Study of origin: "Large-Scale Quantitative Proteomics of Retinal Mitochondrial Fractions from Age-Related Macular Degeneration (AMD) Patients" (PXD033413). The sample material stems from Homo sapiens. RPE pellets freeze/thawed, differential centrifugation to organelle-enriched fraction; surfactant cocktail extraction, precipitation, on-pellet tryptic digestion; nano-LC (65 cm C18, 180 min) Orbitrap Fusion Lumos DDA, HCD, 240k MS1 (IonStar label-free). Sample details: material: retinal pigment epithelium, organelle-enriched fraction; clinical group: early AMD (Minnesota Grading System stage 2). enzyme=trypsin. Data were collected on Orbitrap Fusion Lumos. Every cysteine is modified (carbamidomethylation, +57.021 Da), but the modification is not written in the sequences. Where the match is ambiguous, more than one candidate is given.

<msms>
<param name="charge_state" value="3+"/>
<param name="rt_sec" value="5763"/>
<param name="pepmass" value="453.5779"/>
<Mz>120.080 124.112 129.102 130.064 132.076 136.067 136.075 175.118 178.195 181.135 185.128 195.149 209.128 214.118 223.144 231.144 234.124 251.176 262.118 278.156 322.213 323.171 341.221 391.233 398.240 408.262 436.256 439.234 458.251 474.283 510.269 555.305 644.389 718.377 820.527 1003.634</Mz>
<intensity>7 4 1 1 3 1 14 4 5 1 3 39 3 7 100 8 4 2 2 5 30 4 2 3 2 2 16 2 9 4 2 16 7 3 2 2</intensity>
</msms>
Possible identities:
  ASLNAALYPPWR [90%]
PTMs: none
Elemental formula: C64H95N17O16
Explained intensity: 17%
Bonds covered: 4 of 11
Species: Homo sapiens
Measured neutral mass: 1357.712 Da
Labelled peaks: 555.305 = y4, 136.075 = imm(Y), 458.251 = y3, 278.156 = y4²⁺, 175.118 = y1, 718.377 = y5, 439.234 = b5-H2O, 510.269 = b6-H2O